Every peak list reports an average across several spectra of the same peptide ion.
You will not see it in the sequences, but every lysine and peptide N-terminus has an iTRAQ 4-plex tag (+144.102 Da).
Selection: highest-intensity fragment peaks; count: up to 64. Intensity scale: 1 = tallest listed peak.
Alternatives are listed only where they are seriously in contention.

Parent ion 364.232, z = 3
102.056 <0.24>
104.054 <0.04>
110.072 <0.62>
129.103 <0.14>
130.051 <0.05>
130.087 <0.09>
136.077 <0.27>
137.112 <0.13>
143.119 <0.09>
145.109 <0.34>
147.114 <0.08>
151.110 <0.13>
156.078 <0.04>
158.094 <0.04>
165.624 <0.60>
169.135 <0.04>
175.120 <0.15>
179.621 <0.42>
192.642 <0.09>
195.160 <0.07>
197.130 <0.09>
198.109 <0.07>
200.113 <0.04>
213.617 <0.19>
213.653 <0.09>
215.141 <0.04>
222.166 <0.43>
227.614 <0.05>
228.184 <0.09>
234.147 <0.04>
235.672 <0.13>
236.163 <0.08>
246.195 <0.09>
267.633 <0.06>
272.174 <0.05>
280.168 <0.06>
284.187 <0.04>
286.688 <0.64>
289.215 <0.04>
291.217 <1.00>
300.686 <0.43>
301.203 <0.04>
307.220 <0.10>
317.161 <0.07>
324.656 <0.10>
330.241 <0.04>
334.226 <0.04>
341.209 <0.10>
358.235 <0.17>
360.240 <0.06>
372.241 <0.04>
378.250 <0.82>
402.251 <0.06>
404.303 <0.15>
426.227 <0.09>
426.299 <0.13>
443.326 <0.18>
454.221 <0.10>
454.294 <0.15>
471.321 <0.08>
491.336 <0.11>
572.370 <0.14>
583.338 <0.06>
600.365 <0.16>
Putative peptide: RGIELSK
Conf.: more likely than not, 65%
Lower-ranked matches: RGLELSK - less likely, 35%
Matched peaks under the best match: 102.06 -> E immonium; 145.11 -> whole tag; 151.11 -> b1^2+; 179.62 -> b2^2+; 236.16 -> b3^2+; 291.22 -> y1; 300.69 -> b4^2+; 330.24 -> a2; 341.21 -> b2-NH3; 358.24 -> b2; 360.24 -> y2-H2O; 378.25 -> y2; 443.33 -> a3; 454.29 -> b3-NH3; 471.32 -> b3; 491.34 -> y3; 572.37 -> a4; 583.34 -> b4-NH3; 600.37 -> b4

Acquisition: In terms of species, the sample is from Plasmodium falciparum. Precursors were fragmented using HCD.